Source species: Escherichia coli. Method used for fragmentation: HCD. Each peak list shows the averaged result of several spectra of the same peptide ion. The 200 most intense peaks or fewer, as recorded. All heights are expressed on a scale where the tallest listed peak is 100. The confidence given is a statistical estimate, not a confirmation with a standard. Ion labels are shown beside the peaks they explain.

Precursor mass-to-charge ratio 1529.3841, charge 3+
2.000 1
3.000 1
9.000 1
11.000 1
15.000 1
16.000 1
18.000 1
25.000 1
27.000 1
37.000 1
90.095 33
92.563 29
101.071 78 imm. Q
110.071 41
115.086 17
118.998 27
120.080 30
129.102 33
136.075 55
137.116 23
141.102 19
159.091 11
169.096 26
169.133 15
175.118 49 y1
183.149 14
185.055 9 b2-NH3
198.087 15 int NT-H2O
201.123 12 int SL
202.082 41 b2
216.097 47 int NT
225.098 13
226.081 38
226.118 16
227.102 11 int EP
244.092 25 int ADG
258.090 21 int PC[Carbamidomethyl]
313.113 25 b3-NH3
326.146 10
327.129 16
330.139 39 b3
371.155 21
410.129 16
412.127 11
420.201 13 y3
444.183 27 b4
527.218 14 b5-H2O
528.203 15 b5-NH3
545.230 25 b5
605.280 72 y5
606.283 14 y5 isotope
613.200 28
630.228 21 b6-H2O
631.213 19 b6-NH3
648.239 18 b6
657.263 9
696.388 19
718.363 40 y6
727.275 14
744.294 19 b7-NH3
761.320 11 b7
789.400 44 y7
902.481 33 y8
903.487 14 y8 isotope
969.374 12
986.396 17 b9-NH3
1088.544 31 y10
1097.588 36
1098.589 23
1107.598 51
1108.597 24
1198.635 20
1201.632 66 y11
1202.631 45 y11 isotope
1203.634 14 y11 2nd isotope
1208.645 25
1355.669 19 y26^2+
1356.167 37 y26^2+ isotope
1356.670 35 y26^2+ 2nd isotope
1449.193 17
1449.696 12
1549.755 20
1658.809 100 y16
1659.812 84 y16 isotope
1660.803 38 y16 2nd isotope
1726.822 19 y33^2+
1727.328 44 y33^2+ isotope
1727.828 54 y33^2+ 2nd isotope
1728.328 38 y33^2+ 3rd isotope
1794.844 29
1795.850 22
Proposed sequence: SNQNTCINQMPC[Carbamidomethyl]VSLGEPVERGDVLADGPSTDLGELALGQNMR - 90%
Modified residues: carbamidomethylation on C12 | Chemical formula: C187H309N57O69S4 | Calculated monoisotopic mass: 4585.1305 Da | Bonds covered: 17 of 42 | From protein: DNA-directed RNA polymerase subunit beta (rpoB, P0A8V2) | Species: Escherichia coli | Order not fixed by the main ion series: S1-N2, N8-M10, P11-E17, P18-D27, G28-D32, G34-E35, G39-Q40, N41-M42